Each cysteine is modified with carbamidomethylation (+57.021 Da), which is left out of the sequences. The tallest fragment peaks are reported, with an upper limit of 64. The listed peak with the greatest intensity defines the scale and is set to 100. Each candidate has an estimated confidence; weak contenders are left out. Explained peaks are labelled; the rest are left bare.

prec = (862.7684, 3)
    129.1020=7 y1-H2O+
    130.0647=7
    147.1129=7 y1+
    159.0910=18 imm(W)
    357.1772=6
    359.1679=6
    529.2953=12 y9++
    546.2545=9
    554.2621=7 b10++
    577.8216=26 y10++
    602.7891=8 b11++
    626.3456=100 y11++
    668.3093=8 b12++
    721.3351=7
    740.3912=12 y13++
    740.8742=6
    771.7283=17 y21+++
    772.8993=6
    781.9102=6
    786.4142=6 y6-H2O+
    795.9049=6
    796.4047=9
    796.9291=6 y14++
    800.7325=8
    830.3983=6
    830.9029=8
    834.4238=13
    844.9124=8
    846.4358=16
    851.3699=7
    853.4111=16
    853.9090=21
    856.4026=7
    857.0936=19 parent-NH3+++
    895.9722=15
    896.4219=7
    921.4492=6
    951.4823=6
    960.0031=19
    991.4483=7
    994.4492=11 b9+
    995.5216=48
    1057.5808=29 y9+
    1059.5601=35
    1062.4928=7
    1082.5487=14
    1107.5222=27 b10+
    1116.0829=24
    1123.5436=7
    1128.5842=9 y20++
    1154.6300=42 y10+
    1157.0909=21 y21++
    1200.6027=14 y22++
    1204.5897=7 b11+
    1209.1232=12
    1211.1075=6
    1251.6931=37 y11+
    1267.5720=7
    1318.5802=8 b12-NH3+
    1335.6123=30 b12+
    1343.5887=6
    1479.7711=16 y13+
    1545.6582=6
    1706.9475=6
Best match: WSGPTAEHQLPMPPPGVRLDSWK (strong, 90%)
Stretches of unproven order: P4-Q9, P15-W22

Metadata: The sample: run type: standard. Fragmented using HCD. Sample: chemically synthesised peptides.